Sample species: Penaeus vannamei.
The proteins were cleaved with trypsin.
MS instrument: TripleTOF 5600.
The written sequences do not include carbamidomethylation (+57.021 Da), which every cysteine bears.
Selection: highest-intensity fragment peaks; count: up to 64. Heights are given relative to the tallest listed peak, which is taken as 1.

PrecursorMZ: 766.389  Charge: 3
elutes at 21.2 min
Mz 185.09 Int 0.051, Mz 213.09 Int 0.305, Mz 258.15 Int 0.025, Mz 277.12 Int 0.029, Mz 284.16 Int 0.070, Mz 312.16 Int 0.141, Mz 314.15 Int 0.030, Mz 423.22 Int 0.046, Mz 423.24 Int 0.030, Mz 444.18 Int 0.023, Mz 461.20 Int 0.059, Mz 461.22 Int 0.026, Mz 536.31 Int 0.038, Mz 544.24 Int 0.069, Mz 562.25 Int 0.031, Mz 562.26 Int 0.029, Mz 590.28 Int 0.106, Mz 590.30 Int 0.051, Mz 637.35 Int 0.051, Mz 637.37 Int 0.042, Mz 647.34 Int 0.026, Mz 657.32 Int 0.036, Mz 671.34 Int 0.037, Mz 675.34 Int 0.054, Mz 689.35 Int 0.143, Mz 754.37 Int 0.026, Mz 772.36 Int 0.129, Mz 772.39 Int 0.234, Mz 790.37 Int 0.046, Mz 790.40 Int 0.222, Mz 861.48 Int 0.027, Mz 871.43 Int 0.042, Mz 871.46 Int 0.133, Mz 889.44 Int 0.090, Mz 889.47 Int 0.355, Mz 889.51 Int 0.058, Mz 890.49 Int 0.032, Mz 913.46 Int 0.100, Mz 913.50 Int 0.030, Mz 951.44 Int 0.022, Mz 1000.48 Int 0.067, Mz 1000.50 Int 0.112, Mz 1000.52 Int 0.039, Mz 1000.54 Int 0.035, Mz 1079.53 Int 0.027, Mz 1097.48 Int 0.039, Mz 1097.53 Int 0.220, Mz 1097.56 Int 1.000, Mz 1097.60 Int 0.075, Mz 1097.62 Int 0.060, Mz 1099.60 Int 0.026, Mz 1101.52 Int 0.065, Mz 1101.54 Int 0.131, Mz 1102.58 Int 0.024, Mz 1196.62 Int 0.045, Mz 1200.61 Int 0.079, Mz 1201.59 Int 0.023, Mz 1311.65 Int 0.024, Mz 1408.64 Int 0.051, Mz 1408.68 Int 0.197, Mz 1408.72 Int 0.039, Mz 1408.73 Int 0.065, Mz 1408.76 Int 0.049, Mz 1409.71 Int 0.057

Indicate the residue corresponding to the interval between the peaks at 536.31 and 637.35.
The gap is 101.04, which matches threonine (T), residue mass 101.05.

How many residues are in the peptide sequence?
It contains 21 residues.

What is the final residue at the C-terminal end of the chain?
Lysine, K.

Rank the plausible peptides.
- KSSESAVTVPDVPSFETLFEK - secure

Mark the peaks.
[(258.15, "y2-H2O"), (277.12, "int. FE"), (312.16, "int. VPD"), (423.22, "y3"), (461.20, "int. PSFE"), (536.31, "y4"), (562.25, "int. PSFET"), (590.28, "b6"), (590.30, "y10-NH3(2+)"), (637.35, "y5"), (671.34, "b7-H2O"), (689.35, "b7"), (772.39, "b8-H2O"), (790.40, "b8"), (871.46, "b9-H2O"), (889.47, "b9"), (913.46, "y7"), (1000.50, "y8"), (1079.53, "y9-H2O"), (1097.56, "y9"), (1101.54, "b11"), (1196.62, "y10"), (1200.61, "b12"), (1311.65, "y11"), (1408.68, "y12")]

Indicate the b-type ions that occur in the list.
b6, b7, b8, b9, b11 and b12.